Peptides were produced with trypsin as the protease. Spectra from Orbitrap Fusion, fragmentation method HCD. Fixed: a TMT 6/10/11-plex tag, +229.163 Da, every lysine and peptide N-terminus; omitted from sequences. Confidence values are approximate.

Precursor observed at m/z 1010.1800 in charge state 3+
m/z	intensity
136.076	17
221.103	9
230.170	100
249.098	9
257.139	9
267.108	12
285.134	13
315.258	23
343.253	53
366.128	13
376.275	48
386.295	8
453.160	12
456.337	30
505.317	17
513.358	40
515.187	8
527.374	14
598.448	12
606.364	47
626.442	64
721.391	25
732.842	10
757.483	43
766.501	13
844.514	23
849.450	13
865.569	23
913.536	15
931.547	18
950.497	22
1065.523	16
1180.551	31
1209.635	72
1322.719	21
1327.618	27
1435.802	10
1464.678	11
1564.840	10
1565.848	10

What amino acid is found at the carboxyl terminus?
Lysine, written K.

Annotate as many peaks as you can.
136.076	immonium Y
230.170	whole tag
249.098	int EH-H2O
257.139	int HF-CO
267.108	int EH
285.134	int HF
315.258	a(1)
343.253	b(1)
366.128	int SYD
376.275	y(1)
453.160	int SSYD
456.337	b(2)
505.317	y(2)
513.358	b(3)
515.187	int HFDD
598.448	a(4)
606.364	y(3)
626.442	b(4)
721.391	y(4)
732.842	y(10)²⁺
757.483	b(5)
844.514	b(6)
849.450	y(5)
913.536	b(7)-H2O
931.547	b(7)
950.497	y(6)
1065.523	y(7)
1180.551	y(8)
1209.635	b(9)
1322.719	b(10)
1327.618	y(9)
1435.802	b(11)
1464.678	y(10)
1564.840	b(12)
1565.848	b(12) 13C

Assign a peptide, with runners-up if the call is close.
LIGIMSSYDLLEHFDDTQDTEK
Match confidence: firm, 99%

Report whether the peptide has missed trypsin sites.
None were missed.

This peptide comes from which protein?
LD29322p (Dmel\CG8507, Q9VH64), residues 120 to 141.

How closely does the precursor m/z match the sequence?
The mass error is +1.0 ppm, as the calculated m/z is 1010.1790.

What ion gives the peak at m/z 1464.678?
The m/z 1464.678 peak is y(10), meaning the last 10 residues (HFDDTQDTEK), charge 1+.